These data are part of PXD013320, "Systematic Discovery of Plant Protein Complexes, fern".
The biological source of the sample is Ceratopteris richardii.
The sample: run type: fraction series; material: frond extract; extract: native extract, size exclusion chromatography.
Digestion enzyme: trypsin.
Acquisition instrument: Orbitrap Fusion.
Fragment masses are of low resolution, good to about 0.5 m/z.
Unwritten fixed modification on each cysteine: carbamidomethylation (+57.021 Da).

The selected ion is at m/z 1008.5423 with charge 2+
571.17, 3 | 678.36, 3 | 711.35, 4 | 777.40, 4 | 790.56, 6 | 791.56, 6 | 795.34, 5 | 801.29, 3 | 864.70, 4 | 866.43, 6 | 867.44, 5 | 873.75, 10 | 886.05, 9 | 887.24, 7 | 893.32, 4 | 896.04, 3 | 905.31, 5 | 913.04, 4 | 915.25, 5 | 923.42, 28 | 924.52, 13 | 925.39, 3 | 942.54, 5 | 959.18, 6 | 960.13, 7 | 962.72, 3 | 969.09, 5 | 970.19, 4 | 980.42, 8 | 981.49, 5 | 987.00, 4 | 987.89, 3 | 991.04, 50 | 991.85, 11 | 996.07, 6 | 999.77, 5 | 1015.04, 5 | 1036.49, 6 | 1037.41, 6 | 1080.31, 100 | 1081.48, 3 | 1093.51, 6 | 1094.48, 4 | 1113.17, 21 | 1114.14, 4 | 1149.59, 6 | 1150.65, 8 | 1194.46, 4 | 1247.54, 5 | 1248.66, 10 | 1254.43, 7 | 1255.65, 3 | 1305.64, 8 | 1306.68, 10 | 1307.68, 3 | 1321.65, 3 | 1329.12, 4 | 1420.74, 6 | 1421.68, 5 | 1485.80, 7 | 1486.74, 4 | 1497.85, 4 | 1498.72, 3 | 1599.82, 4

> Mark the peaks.
y9 923.42
y9+i 924.52
y17^2 873.75
y12 1248.66
y13 1305.64
b12 1150.65
b10 980.42
y11 1149.59
b11 1093.51
y8 866.43
y10 1036.49
y14 1420.74
b10+i 981.49
b13 1247.54
y14+i 1421.68
b11+i 1094.48
b7 711.35
b15 1497.85
b15+i 1498.72

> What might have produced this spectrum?
VGNPLDDGVLIGPLHTPSSK
Reliability: 0.99

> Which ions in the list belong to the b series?
b7, b10, b11, b12, b13 and b15.